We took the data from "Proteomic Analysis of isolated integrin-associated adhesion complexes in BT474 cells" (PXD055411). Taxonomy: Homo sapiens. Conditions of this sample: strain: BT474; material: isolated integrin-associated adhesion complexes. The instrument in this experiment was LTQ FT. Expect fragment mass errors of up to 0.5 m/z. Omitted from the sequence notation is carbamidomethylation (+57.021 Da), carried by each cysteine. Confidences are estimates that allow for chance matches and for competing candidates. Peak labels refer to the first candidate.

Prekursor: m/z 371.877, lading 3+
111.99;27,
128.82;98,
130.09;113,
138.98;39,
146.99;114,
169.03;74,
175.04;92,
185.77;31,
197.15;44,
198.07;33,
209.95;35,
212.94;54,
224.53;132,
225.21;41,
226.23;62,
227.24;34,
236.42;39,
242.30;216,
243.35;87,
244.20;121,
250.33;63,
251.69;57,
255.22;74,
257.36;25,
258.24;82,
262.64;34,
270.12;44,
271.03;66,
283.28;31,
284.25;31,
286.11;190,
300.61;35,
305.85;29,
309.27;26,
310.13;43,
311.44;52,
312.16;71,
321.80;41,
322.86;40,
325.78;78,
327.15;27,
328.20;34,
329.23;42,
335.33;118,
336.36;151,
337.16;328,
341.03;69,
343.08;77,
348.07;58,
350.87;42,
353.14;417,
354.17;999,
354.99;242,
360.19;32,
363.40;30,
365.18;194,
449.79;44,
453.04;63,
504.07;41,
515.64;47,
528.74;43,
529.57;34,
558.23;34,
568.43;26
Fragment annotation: none made
Candidates: unassigned
Precursor neutral mass: 1112.609 Da